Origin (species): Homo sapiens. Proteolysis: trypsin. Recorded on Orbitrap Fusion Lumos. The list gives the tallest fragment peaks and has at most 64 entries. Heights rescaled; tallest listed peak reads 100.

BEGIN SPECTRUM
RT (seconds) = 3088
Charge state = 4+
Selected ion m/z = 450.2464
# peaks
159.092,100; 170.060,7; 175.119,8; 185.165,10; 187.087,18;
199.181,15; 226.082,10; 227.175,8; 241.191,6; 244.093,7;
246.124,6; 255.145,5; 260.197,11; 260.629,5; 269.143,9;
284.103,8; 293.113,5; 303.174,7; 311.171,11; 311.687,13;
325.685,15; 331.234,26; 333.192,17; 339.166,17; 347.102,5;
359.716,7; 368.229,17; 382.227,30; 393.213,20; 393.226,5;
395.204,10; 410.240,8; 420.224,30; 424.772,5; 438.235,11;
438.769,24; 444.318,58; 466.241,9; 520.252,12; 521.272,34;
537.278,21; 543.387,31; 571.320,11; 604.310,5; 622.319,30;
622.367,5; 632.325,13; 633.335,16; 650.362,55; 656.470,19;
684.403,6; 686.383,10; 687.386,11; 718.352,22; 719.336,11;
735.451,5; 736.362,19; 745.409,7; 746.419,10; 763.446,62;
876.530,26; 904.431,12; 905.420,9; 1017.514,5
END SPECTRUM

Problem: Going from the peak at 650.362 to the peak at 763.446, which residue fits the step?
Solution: Measured gap 113.084 versus residue mass 113.084: a match to leucine or isoleucine (L/I).

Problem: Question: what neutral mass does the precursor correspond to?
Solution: Mass (neutral) 1796.956 Da, computed as (m/z − 1.00728) × 4.

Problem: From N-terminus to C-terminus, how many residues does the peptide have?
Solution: It contains 15 residues.

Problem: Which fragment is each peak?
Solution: [(333.192, "y2 +WK"), (420.224, "y3 +S"), (521.272, "y4 +T"), (622.319, "y5 +T"), (736.362, "y6 +N"), (395.204, "b3 +KEH"), (466.241, "b4 +A"), (537.278, "b5 +A"), (269.143, "b5^2+"), (650.362, "b6 +I"), (325.685, "b6^2+"), (763.446, "b7 +I"), (382.227, "b7^2+"), (876.530, "b8 +L"), (438.769, "b8^2+"), (604.310, "y5-H2O"), (718.352, "y6-H2O"), (719.336, "y6-NH3"), (904.431, "y7-H2O"), (905.420, "y7-NH3"), (1017.514, "y8-H2O"), (520.252, "b5-NH3"), (260.629, "b5-NH3^2+"), (633.335, "b6-NH3"), (746.419, "b7-NH3"), (622.367, "a6"), (735.451, "a7"), (199.181, "internal II-CO"), (227.175, "internal II"), (393.226, "internal HAAI"), (159.092, "immonium W")]

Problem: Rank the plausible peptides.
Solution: KEHAAIILWNTTSWK, probability 0.99

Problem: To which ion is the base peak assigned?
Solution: At m/z 159.092 the ion is immonium W, which denotes the immonium ion of tryptophan.

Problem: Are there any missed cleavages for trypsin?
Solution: Yes; the enzyme missed 1, after K1.

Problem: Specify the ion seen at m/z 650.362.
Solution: The signal at m/z 650.362 corresponds to b6, namely the first 6 residues (KEHAAI), charge 1+.

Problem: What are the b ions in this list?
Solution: b3, b4, b5, b6, b7 and b8.